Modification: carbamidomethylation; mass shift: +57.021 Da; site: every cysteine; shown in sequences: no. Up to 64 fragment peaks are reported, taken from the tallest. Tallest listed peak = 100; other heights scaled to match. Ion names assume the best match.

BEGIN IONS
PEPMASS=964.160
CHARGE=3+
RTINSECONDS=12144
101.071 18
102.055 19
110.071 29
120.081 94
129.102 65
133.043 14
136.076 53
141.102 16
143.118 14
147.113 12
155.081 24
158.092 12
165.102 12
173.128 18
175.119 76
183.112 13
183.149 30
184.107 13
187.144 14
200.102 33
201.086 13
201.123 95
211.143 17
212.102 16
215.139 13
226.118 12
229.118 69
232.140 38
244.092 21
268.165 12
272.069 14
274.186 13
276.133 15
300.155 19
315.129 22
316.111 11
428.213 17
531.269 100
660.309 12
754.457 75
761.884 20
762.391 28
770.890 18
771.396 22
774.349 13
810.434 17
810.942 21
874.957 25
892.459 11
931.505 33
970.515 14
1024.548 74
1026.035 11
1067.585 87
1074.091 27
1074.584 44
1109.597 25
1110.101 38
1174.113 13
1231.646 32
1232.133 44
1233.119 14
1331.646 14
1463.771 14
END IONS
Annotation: y(1)+ +R 175.119, y(8)+ 754.457, y(10)+ +SE 970.515, y(11)+ +P 1067.585, y(15)+ 1463.771, y(16)++ +R 810.434, y(17)++ +E 874.957, y(18)++ +L 931.505, y(19)++ +W 1024.548, y(20)++ +V 1074.091, y(21)++ +A 1109.597, y(22)++ +E 1174.113, y(23)++ +D 1231.646, b(2)+ +DL 229.118, b(3)+ +A 300.155, b(4)+ +Q 428.213, y(1)-NH3+ 158.092, a(2)+ 201.123, internal GPL 268.165, internal AQD 315.129, internal DEA 316.111, immonium Q 101.071, immonium E 102.055, y(16)++ 13C 810.942, y(20)++ 13C 1074.584, y(21)++ 13C 1110.101
Top hit: DLAQDEAVWLERGPLEPSEPAVVAAAR as its M+1 isotope
Reliability: 0.85
Also possible: something else - 0.15
Formula: C127H201N35O42 | Calculated monoisotopic mass: 2888.4668 Da | Bonds covered: 15 of 26 | Species: Homo sapiens | Residues the ladder does not order: D1-L2, G13-E16, S18-E19, P20-A26

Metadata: The sample was obtained from Homo sapiens. The sample: material: peripheral blood mononuclear cells; treatment: inflammatory stimulation; extract: nuclear proteins; method: Q Exactive LC-MS/MS. enzyme=trypsin. The spectra were recorded with HCD fragmentation.